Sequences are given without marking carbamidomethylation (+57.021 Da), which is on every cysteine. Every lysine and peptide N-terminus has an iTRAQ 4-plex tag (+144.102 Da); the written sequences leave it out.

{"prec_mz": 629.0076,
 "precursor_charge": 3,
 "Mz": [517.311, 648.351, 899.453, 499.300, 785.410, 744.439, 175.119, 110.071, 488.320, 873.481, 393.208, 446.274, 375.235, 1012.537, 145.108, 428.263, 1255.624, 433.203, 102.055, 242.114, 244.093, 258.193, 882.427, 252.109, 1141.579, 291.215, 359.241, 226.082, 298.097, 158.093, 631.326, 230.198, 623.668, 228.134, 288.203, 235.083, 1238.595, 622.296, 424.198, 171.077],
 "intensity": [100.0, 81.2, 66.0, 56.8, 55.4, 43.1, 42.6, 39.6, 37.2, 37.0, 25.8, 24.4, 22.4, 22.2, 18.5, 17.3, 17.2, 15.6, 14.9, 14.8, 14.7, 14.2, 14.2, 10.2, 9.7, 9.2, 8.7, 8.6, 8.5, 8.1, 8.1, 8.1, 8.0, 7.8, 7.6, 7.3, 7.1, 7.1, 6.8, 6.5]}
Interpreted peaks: y_1 +R at 175.12, y_2 +L at 288.20, y_3 +S at 375.24, y_4 +L at 488.32, y_5 +C at 648.35, y_6 +H at 785.41, y_6^2 at 393.21, y_7 +N at 899.45, y_8 +L at 1012.54, y_9 +E at 1141.58, y_10 +N at 1255.62, b_1 +L at 258.19, b_2 +T at 359.24, b_3 +S at 446.27, b_4 +A at 517.31, b_6 +IN at 744.44, b_7 +E at 873.48, y_1-17 at 158.09, y_5-17 at 631.33, y_7-17 at 882.43, y_10-17 at 1238.60, b_3-18 at 428.26, b_4-18 at 499.30, a_1 at 230.20, int NE-18 at 226.08, int IN at 228.13, int NE at 244.09, int NH at 252.11, int HC at 298.10, E immonium at 102.06, H immonium at 110.07, tag ion at 145.11
Peptide call: LTSAINELNHCLSLR
Probability correct: 99%
Next best: none in contention
Elemental formula: C77[13C]3H137N24[15N]O25S
Error: +0.0 ppm
Explained intensity: 92%
Backbone bonds with an ion: 14 of 14
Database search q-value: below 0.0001
Observed mass: 1884.001 Da

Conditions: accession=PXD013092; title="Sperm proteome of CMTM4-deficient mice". Derived from Mus musculus. Conditions of this sample: material: sperm; itraq mix: Cmtm4 knockout and wild type. Peptides were produced with trypsin as the protease. Source instrument: Q Exactive.